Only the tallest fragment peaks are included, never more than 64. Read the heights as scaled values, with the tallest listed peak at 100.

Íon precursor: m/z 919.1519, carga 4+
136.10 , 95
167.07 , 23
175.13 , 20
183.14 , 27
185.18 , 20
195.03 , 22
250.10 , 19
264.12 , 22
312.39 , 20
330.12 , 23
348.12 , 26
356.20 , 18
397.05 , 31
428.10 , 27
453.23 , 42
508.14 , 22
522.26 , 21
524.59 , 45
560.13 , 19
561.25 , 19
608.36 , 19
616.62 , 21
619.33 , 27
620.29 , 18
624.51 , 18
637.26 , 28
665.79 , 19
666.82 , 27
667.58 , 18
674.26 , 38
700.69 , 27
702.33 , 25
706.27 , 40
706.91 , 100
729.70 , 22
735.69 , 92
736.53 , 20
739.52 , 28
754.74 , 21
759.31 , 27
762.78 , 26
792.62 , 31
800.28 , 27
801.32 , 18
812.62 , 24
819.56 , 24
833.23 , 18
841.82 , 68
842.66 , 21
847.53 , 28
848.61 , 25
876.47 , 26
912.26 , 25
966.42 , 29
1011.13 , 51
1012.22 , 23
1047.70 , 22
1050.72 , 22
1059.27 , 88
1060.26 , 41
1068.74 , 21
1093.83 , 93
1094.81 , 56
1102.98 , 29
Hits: unidentified
Precursor neutral mass: 3672.578 Da

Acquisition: Organism of origin: Mus musculus. The peptides were measured on Orbitrap Fusion Lumos. Fragment masses are of low resolution, good to about 0.5 m/z.